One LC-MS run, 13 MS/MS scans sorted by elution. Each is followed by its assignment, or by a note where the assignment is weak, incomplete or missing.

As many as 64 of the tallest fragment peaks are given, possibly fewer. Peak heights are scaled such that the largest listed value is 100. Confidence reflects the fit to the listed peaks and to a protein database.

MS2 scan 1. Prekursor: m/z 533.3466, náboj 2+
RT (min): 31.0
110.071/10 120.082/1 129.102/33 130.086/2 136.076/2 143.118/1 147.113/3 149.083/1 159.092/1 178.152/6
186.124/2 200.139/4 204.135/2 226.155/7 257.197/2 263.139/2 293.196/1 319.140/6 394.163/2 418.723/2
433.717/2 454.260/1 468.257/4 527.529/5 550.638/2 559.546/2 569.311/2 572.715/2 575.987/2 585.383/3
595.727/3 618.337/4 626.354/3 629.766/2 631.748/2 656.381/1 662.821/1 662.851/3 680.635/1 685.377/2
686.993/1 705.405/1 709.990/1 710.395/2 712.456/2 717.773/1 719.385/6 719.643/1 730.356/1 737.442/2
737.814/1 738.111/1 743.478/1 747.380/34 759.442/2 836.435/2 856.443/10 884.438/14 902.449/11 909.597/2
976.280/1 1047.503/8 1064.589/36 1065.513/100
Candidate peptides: no confident match

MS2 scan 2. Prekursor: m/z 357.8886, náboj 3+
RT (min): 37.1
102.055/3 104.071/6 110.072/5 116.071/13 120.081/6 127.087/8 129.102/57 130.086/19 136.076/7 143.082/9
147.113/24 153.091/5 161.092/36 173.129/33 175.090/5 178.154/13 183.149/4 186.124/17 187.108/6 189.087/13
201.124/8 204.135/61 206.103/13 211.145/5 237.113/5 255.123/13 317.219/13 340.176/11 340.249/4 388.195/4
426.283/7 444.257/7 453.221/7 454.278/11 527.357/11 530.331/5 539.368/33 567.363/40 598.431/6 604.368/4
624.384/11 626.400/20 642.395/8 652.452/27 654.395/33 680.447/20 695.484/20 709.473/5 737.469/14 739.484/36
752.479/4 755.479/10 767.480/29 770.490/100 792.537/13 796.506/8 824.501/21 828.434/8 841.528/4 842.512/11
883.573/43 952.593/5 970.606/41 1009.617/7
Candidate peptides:
#1 TVLRPSLGKT	good
#2 TSLKVPLARS	speculative
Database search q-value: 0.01
Explained peaks, taking the likeliest candidate: 970.61 -> y9, 567.36 -> b5, 739.48 -> a7, 539.37 -> a5, 173.13 -> a2, 654.40 -> b6, 767.48 -> b7, 824.50 -> b8, 626.40 -> a6, 116.07 -> y2-NH3 2+, 454.28 -> LRPS internal, 796.51 -> a8, 201.12 -> b2, 952.59 -> b9, 102.06 -> y1-H2O

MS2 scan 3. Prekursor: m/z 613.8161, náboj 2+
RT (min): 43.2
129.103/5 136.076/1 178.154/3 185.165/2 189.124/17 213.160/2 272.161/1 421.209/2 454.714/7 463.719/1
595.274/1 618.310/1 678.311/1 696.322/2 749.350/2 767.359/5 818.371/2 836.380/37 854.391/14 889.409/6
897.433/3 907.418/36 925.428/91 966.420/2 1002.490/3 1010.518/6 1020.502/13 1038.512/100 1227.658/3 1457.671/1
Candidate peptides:
#1 KYESSTASALVA	firm
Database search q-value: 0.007
Explained peaks: 1038.51 -> b10, 925.43 -> b9, 836.38 -> b8-H2O, 907.42 -> b9-H2O, 189.12 -> y2, 854.39 -> b8, 1020.50 -> b10-H2O, 1010.52 -> a10, 767.36 -> b7, 897.43 -> a9, 749.35 -> b7-H2O, 213.16 -> LV internal, 421.21 -> b3, 696.32 -> b6, 185.17 -> LV-CO internal, 136.08 -> imm(Y), 678.31 -> b6-H2O, 595.27 -> b5, 272.16 -> SAL internal

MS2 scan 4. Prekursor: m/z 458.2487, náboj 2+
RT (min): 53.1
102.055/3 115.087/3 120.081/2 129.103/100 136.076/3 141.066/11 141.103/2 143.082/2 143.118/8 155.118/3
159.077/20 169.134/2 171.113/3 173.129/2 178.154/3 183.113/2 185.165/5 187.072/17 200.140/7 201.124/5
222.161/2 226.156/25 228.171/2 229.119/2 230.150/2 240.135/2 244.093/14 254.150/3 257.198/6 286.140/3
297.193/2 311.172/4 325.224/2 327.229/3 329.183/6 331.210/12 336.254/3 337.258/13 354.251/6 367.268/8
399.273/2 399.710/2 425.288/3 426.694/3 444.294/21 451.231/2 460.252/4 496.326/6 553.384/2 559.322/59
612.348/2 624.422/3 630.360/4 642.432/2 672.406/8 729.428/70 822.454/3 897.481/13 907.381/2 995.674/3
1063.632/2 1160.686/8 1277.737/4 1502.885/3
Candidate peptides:
#1 GEGLDLGRV	firm
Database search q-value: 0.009
Explained peaks: 729.43 -> y7, 559.32 -> y5, 444.29 -> y4, 159.08 -> a2, 187.07 -> b2, 244.09 -> b3, 331.21 -> y3, 143.12 -> GL-CO internal, 672.41 -> y6, 201.12 -> LD-CO internal, 171.11 -> GL internal, 102.06 -> imm(E), 286.14 -> GLD internal, 399.71 -> b8 2+, 229.12 -> LD internal

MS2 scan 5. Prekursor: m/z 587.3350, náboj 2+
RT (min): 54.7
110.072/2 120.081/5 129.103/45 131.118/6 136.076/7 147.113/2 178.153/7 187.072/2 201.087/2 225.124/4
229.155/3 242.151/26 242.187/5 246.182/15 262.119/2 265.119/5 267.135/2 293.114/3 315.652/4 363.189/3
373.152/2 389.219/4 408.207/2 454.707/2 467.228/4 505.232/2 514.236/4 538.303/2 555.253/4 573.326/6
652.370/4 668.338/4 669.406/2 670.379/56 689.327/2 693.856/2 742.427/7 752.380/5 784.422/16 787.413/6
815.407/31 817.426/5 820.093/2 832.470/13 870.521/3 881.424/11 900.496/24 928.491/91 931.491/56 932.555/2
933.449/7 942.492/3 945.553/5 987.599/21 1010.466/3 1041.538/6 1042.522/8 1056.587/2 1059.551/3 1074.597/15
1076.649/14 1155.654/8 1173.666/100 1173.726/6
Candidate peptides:
#1 GEPRDIFLKV	good
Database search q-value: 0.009
Explained peaks: 1173.67 -> precursor, 928.49 -> b8, 815.41 -> b7, 900.50 -> a8, 987.60 -> y8, 246.18 -> y2, 742.43 -> PRDIFL internal, 787.41 -> a7, 120.08 -> imm(F), 668.34 -> b6, 555.25 -> b5, 229.16 -> y2-NH3, 1056.59 -> b9, 187.07 -> b2, 408.21 -> b7 2+

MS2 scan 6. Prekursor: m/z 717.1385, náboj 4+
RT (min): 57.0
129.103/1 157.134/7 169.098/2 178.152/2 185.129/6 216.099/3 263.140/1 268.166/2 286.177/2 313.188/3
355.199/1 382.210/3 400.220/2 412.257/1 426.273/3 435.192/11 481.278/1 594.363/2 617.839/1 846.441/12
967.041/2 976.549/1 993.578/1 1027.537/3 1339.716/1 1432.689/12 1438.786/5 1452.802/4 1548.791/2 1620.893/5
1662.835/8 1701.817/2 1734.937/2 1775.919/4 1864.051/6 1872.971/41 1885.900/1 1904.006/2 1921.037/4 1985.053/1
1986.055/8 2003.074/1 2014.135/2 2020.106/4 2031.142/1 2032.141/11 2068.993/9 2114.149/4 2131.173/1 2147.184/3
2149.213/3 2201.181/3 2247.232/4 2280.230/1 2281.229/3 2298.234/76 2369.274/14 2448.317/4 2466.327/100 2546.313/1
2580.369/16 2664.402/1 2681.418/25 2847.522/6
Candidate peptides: no reliable match

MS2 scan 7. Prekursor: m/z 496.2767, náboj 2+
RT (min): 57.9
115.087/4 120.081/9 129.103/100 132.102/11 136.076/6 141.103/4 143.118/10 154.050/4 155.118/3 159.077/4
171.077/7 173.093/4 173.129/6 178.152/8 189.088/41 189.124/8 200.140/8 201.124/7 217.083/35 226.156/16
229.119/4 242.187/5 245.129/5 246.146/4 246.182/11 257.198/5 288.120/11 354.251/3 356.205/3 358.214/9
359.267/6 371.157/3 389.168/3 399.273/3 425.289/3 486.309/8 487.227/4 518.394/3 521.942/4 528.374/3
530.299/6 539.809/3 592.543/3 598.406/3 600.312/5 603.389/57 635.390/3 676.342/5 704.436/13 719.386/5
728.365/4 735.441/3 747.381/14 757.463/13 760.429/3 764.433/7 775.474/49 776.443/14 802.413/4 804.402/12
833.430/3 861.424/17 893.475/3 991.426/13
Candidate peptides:
#1 TDATPFKVL	good
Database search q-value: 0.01
Explained peaks: 603.39 -> y5, 775.47 -> y7, 189.09 -> a2, 217.08 -> b2, 704.44 -> y6, 757.46 -> y7-H2O, 288.12 -> b3, 132.10 -> y1, 120.08 -> imm(F), 359.27 -> y3, 389.17 -> b4, 371.16 -> b4-H2O

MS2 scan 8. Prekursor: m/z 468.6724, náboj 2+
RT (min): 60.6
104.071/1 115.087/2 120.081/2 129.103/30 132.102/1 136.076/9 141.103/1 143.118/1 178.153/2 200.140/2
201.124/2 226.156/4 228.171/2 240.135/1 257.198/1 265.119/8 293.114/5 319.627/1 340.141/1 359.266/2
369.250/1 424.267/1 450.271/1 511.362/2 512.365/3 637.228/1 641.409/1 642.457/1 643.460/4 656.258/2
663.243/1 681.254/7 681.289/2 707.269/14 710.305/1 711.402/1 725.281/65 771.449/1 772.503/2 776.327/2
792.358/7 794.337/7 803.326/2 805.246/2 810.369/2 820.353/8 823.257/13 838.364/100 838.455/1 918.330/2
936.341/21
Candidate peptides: unassigned

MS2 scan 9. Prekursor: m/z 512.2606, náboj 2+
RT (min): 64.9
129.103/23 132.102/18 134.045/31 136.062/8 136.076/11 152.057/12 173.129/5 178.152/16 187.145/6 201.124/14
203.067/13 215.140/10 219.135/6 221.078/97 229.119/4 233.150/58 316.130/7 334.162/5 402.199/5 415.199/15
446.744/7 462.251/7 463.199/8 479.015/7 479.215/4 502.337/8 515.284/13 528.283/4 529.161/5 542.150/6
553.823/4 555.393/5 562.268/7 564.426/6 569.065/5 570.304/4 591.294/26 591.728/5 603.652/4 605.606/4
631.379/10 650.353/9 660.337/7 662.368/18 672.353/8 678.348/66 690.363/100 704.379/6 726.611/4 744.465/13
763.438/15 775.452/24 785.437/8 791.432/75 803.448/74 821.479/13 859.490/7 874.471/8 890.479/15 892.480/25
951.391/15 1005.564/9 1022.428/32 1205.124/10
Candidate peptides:
#1 KFWEVISD	good
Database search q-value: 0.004
Explained peaks: 690.36 -> b5, 221.08 -> y2, 803.45 -> b6, 134.05 -> y1, 591.29 -> b4, 775.45 -> a6, 662.37 -> a5, 890.48 -> b7, 415.20 -> WEV internal, 203.07 -> y2-H2O, 672.35 -> b5-H2O, 785.44 -> b6-H2O, 463.20 -> FWE internal, 562.27 -> y5, 462.25 -> b3, 334.16 -> y3, 528.28 -> WEVI internal

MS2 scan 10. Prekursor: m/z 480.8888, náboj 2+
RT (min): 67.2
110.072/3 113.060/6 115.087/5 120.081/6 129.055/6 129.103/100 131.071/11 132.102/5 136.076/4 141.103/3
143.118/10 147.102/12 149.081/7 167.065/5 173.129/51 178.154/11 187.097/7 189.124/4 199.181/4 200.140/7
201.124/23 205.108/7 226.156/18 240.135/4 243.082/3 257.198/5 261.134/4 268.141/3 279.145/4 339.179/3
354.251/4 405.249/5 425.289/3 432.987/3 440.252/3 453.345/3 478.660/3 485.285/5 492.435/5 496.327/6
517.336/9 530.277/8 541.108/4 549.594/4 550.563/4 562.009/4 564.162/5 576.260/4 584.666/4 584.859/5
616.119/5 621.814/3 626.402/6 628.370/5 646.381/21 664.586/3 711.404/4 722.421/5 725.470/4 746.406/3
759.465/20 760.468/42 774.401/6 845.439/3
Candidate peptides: unidentified

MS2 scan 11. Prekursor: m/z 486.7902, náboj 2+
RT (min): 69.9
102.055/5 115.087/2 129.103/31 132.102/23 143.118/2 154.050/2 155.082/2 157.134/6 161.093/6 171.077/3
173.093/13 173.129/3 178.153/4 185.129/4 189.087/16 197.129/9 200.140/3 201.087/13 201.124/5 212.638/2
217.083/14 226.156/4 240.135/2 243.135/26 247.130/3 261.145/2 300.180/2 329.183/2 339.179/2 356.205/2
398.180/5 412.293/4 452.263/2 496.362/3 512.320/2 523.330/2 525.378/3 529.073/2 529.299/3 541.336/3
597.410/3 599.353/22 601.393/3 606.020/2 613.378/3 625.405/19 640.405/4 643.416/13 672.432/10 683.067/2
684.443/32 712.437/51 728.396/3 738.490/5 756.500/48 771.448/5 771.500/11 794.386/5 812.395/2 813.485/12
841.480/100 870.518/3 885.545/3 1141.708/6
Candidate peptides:
#1 SEIRLLEI	good
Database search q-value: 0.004
Explained peaks: 841.48 -> b7, 712.44 -> b6, 756.50 -> y6, 684.44 -> a6, 243.14 -> y2-H2O, 132.10 -> y1, 599.35 -> b5, 625.41 -> y5-H2O, 189.09 -> a2, 217.08 -> b2, 643.42 -> y5, 813.49 -> a7, 102.06 -> imm(E), 738.49 -> y6-H2O, 885.55 -> y7, 496.36 -> IRLL internal, 300.18 -> b5 2+, 261.15 -> y2, 512.32 -> EIRL internal

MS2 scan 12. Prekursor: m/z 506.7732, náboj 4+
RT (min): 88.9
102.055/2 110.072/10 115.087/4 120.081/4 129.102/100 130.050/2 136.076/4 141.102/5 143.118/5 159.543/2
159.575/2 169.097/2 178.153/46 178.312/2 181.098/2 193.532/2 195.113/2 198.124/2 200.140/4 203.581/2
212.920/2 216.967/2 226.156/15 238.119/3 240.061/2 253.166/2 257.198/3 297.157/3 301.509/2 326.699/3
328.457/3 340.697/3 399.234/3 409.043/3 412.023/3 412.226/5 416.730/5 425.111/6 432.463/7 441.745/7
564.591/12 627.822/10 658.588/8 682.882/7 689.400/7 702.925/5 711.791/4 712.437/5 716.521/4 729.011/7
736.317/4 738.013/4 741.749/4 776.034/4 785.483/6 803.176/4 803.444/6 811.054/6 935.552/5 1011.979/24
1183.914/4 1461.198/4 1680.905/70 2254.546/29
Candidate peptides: not identified

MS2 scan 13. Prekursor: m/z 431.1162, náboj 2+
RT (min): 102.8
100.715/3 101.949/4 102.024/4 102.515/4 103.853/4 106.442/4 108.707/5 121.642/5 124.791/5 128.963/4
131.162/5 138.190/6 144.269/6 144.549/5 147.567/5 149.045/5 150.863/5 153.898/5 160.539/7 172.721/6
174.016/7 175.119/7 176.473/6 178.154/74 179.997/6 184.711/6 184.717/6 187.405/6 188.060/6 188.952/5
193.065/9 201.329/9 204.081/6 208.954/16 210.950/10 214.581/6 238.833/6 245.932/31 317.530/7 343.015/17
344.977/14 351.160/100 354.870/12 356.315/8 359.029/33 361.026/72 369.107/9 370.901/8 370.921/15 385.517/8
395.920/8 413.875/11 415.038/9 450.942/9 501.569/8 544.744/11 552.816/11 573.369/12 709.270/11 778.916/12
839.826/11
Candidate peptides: not identified

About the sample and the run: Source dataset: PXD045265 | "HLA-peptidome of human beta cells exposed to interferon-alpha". Species sampled: Homo sapiens. The peptides under study were measured in the absence of a protease digestion step. Instrument = Q Exactive HF.